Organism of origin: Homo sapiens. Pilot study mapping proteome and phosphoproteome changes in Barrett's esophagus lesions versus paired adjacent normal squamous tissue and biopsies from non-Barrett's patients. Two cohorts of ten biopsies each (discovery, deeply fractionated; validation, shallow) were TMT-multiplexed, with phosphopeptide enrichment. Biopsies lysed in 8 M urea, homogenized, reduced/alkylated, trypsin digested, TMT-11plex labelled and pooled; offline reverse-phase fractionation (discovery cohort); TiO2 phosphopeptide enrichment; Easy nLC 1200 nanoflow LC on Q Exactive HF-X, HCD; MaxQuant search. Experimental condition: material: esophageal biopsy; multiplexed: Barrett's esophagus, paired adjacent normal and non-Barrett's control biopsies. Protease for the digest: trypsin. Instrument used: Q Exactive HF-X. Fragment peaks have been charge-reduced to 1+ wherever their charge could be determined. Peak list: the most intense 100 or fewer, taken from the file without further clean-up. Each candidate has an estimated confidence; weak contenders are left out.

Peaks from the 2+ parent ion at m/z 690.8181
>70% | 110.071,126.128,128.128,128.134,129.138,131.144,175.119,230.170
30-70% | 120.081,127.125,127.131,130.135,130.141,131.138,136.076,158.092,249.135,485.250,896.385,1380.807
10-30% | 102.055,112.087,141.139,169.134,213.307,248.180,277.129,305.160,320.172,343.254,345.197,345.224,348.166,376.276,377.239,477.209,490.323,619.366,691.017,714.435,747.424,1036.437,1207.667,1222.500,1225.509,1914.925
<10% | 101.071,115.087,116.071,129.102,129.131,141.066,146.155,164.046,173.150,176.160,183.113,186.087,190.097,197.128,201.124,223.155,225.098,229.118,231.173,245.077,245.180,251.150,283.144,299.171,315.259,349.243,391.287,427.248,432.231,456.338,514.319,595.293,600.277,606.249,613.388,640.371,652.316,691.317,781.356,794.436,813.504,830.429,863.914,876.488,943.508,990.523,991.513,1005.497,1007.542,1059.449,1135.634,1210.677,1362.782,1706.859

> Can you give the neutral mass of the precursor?
1379.622 Da, from (m/z − 1.00728) × 2.

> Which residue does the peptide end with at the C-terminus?
Arginine, symbol R.

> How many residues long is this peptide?
Peptide length = 9 residues.

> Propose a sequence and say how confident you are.
1. (tmt)-DSYGEDYFR, 0.99

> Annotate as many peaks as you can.
175.119  y1
485.250  y3
600.277  y4
1036.437  y8
345.197  b1
432.231  b2
595.293  b3
652.316  b4
781.356  b5
896.385  b6
1059.449  b7
158.092  y1-NH3
305.160  y2-NH3
102.055  imm(E)
112.087  imm(R-NH3)
120.081  imm(F)
136.076  imm(Y)
230.170  tag ion
126.128  reporter
127.125  reporter
127.131  reporter
128.128  reporter
128.134  reporter
129.131  reporter
129.138  reporter
130.135  reporter
130.141  reporter
131.138  reporter
131.144  reporter
231.173  tag ion isotope